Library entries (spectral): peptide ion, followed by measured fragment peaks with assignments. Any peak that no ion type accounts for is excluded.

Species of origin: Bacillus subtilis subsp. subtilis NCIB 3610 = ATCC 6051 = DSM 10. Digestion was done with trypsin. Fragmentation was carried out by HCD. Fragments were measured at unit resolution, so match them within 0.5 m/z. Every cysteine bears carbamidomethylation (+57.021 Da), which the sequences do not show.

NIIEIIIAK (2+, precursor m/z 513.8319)
211.11 7 b2-17
218.12 12 y2
228.07 51 b2
314.18 8 y3-17
331.18 19 y3
341.18 16 b3
444.24 12 y4
504.96 13 precursor-18^2
557.26 17 y5
558.32 7 y5 M+1
583.37 10 b5
686.32 42 y6
687.33 14 y6 M+1
799.41 100 y7
800.51 43 y7 M+1
ID confidence: 99%

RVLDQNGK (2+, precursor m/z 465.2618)
204.13 40 y2
228.15 5 a2
256.18 17 b2
301.13 10 y3-17
318.10 12 y3
341.17 11 a3
351.19 4 b3-18
369.23 24 b3
370.16 4 b3 M+1
428.18 11 y4-18
429.15 20 y4-17
430.17 8 y4-17 M+1
446.21 18 y4
484.22 100 b4
485.18 20 b4 M+1
561.20 5 y5
612.25 39 b5
613.17 8 b5 M+1
726.45 32 b6
727.41 11 b6 M+1
783.31 26 b7
784.27 11 b7 M+1
ID confidence: 99%

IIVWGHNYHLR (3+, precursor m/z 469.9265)
213.16 10 y3^2
227.14 36 b2
288.19 15 y2
326.19 5 b3
407.24 5 y3-18
420.24 52 y6^2
425.25 20 y3
426.34 7 y3 M+1
448.87 67 y7^2
541.96 99 y8^2
588.15 20 y4
589.33 8 y4 M+1
591.47 100 y9^2
647.99 20 y10^2
702.26 41 y5
703.33 14 y5 M+1
839.33 11 y6
896.35 51 y7
897.36 25 y7 M+1
1082.50 11 y8
1083.40 8 y8 M+1
ID confidence: 99%

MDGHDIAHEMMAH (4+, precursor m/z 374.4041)
227.22 100 y2
247.11 10 b2
352.26 42 y9^3
370.66 17 b7^2
378.37 85 y6^2
397.97 77 y10^3
413.84 48 y7^2
455.41 88 y12^3
489.19 64 y4
490.32 23 y4 M+1
503.98 80 b9^2
527.68 31 y9^2
569.32 13 b10^2
596.42 13 y10^2
618.16 57 y5
619.24 20 y5 M+1
755.23 17 y6
ID confidence: 99%